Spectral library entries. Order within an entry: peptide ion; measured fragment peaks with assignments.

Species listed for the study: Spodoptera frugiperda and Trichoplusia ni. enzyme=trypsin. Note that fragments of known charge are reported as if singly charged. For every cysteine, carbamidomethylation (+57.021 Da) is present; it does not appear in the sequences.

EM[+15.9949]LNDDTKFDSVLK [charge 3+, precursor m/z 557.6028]
120.081	7	Imm-F
129.103	31	y1-H2O+
130.087	10	y1-NH3+
147.113	22	y1+
157.134	11	?
167.082	23	?
185.129	8	?
195.076	38	?
196.060	9	?
213.087	6	b2-CH4SO+
230.078	6	internal-ND
230.150	6	internal-TK
235.108	26	internal-FD-CO
259.075	47	b2-H2O+
260.197	20	y2+
263.103	6	internal-FD
277.086	5	b2+
280.166	7	?
418.748	7	y7++
446.298	14	y4+
561.327	13	y5+
632.806	11	y11-NH3++
633.315	7	?
642.331	5	?
652.258	5	?
708.393	57	y6+
771.385	4	y13++
787.425	6	?
836.493	9	y7+
851.422	27	?
929.413	53	?
937.539	36	y8+
1000.447	25	?
1052.566	5	y9+
1135.536	8	?
1167.594	24	y10+
1281.636	68	y11+
1377.692	12	y12-NH3+
1394.719	100	y12+
1588.796	15	?
Assignment confidence: near certain, 99%

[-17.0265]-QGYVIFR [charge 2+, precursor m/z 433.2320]
120.081	2	Imm-F
129.103	1	?
136.076	42	Imm-Y
141.066	1	a2+
147.113	1	?
158.093	3	y1-NH3+
169.061	5	b2+
175.119	25	y1+
185.165	3	internal-VI-CO
190.098	3	?
193.097	2	?
213.160	2	internal-VI
233.165	4	internal-IF-CO
235.144	12	internal-YV-CO
259.143	3	?
261.158	3	internal-IF
263.139	2	internal-YV
304.130	11	a3+
305.162	13	y2-NH3+
322.188	69	y2+
332.124	8	b3+
363.024	2	?
400.233	2	?
403.198	17	a4+
418.245	3	y3-NH3+
431.194	4	b4+
435.272	100	y3+
534.341	32	y4+
697.406	6	y5+
Assignment confidence: near certain, 99%

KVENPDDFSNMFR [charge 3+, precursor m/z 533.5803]
120.081	45	Imm-F
129.102	7	?
130.086	6	?
144.066	5	?
147.113	16	?
175.119	12	y1+
183.149	48	?
211.144	54	b2-NH3+
239.096	11	?
257.096	20	?
278.154	11	?
322.188	11	y2+
328.116	17	internal-PDD
357.214	5	b3+
358.214	17	?
361.244	5	?
453.231	17	y3+
454.230	24	b4-NH3+
464.254	23	?
471.258	25	b4+
474.327	5	?
567.270	38	y4+
577.340	18	?
611.392	5	?
612.390	6	?
637.281	6	y5-NH3+
654.303	88	y5+
683.336	6	b6+
705.399	32	?
708.442	92	?
792.430	70	?
798.366	62	b7+
801.372	27	y6+
855.508	75	?
916.403	33	y7+
923.475	14	?
968.591	21	?
1048.524	20	?
1065.643	100	?
1989.730	8	?
Assignment confidence: near certain, 99%

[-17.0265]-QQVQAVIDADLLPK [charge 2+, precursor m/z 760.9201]
131.070	4	?
133.086	100	?
147.113	7	y1+
155.070	8	?
175.097	6	?
177.112	29	?
195.123	7	?
226.155	6	y2-H2O+
228.134	22	internal-QV
239.149	7	?
240.098	29	b2+
244.166	49	y2+
283.175	11	?
299.059	19	?
299.172	12	internal-VQA
311.174	10	a3+
327.202	13	?
339.168	30	b3+
356.195	10	internal-QVQ
357.250	11	y3+
361.026	7	?
371.229	8	?
415.182	16	internal-IDAD
415.252	6	?
419.227	4	?
467.226	44	b4+
500.275	5	?
528.265	20	?
538.261	72	b5+
627.327	5	?
637.339	11	b6+
641.357	3	?
656.399	10	y6+
698.372	7	?
771.427	27	y7+
884.509	57	y8+
983.581	32	y9+
1054.613	35	y10+
1182.672	8	y11+
1183.660	5	?
Assignment confidence: near certain, 99%

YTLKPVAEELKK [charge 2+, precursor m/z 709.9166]
129.103	43	y1-H2O+
130.086	1	y1-NH3+
136.076	4	Imm-Y
147.113	3	y1+
175.118	3	?
178.211	3	?
192.102	1	?
237.124	8	a2+
242.186	20	internal-LK
247.108	13	b2-H2O+
265.119	10	b2+
275.208	5	y2+
330.130	2	internal-AEE
360.193	10	b3-H2O+
388.292	4	y3+
397.209	2	internal-PVAE
422.191	2	?
431.206	3	?
432.210	5	?
457.270	1	y8++
517.338	1	y4+
526.248	9	internal-PVAEE
611.342	4	?
618.382	1	?
628.385	2	y11++
639.333	9	internal-PVAEEL
646.385	2	y5+
692.357	3	?
717.417	4	y6+
767.430	12	?
816.482	2	y7+
895.528	5	y8-H2O+
902.505	1	b8+
913.537	100	y8+
1031.543	6	b9+
1041.636	15	y9+
1042.622	2	?
1144.632	7	b10+
1154.711	10	y10+
1400.818	5	?
Assignment confidence: near certain, 99%